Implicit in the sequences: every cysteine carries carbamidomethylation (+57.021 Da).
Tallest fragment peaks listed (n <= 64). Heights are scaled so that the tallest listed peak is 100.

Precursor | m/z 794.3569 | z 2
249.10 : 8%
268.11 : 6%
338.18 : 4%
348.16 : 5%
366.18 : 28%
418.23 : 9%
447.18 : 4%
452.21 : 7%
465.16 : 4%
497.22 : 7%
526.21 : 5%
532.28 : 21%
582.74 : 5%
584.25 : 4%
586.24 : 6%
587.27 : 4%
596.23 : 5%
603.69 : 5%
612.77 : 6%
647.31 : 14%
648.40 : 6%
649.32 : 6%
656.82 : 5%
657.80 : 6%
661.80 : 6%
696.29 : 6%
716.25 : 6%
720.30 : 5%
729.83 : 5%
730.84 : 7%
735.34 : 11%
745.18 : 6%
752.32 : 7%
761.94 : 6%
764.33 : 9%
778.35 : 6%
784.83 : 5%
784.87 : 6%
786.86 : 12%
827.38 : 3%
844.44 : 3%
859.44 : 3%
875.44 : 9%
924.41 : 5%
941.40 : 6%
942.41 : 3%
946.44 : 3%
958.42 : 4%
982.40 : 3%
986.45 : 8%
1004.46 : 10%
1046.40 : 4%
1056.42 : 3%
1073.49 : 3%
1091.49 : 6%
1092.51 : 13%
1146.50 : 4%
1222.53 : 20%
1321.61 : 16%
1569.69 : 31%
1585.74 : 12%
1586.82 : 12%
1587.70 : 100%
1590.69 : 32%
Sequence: EHVMSEIDN[+0.9840]NKDR, probability 0.98
Monoisotopic mass: 1586.6995 Da
Error: -0.1 ppm
Protein: Nucleobindin-2 (Nucb2, P81117)
Residues: 299-311
Organism: Mus musculus
Precursor neutral mass: 1586.699 Da
Stretches of unproven order: I7-D8, K11-R13
Annotation: 249.10 = b2-H2O, 338.18 = a3, 348.16 = b3-H2O, 366.18 = b3, 418.23 = y3, 497.22 = b4, 532.28 = y4, 584.25 = b5, 647.31 = y5, 729.83 = y12++, 875.44 = y7, 941.40 = b8, 986.45 = y8-H2O, 1004.46 = y8, 1056.42 = b9, 1073.49 = y9-H2O, 1091.49 = y9, 1222.53 = y10, 1321.61 = y11, 1587.70 = p

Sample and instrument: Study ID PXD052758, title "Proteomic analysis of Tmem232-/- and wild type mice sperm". The sample derives from Mus musculus. Experimental condition: material: sperm from caudal epididymis; time: 8 weeks old; multiplexed genotypes: Tmem232 knockout and wild type. The digesting enzyme was trypsin. Mass spectrometer: timsTOF Pro. Charge deconvolution was applied to those fragments whose charge was readable.